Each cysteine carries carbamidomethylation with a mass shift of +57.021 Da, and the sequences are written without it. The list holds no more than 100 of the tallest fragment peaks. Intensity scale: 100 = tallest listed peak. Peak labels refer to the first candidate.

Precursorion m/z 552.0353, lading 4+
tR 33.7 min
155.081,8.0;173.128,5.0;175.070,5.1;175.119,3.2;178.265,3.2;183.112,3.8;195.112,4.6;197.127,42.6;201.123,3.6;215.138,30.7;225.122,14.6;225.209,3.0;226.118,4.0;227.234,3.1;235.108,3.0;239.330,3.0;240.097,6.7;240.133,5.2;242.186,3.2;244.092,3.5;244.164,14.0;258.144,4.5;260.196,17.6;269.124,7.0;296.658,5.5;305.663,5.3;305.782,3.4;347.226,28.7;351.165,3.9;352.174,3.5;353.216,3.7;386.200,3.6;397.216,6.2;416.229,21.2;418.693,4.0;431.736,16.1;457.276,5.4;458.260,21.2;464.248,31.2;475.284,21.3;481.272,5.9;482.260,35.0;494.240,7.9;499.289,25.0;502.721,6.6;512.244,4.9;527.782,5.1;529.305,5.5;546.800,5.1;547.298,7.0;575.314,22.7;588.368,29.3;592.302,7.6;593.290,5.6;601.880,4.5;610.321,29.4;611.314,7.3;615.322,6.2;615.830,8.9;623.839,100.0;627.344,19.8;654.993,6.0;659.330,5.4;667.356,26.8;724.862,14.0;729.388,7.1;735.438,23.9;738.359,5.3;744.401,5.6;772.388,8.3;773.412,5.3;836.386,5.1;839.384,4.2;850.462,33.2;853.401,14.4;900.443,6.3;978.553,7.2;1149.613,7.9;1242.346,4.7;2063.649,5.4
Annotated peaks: 260.196 y2 +LK; 347.226 y3 +S; 475.284 y4 +Q; 588.368 y5 +L; 735.438 y6 +F; 850.462 y7 +D; 978.553 y8 +K; 546.800 y9++ +N; 1149.613 y10 +G; 575.314 y10++; 623.839 y11++ +P; 416.229 y11+++; 667.356 y12++ +S; 724.862 y13++ +D; 242.186 y2-H2O; 457.276 y4-H2O; 458.260 y4-NH3; 481.272 y8-NH3++; 615.322 y11-NH3++; 225.122 b2-H2O; 353.216 b3-H2O; 482.260 b4-H2O; 610.321 b5-H2O; 305.663 b5-H2O++; 853.401 b7-H2O; 215.138 a2; 155.081 internal PG; 173.128 internal SL-CO; 183.112 internal SL-H2O; 201.123 internal SL; 240.133 internal KE-H2O; 244.092 internal QD; 258.144 internal KE; 269.124 internal PGN; 386.200 internal KEQ; 397.216 internal PGNK; 512.244 internal PGNKD; 547.298 y9++ isotope
Proposed peptide: ELKEQQDSPGNKDFLQSLK via the M+1 peak (prob. 90%)
Elemental formula: C95H154N26O34 | Calculated mass: 2203.1121 Da | Matched intensity: 64% | Backbone bonds with an ion: 12 of 18 | Source protein: Alpha-2-antiplasmin (SERPINF2, P08697) | Position in protein: 443-461 | Precursor neutral mass: 2204.112 Da (M+1 peak) | Order not shown by the fragments: E1-Q6, L18-K19

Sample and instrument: Sample species: Homo sapiens. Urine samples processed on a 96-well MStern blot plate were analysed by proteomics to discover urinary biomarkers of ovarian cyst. Sample details: material: urine; method: MStern blot, Q Exactive, 75 min gradient, DDA. Enzymatic digestion was performed using trypsin. Note that fragmentation was by HCD.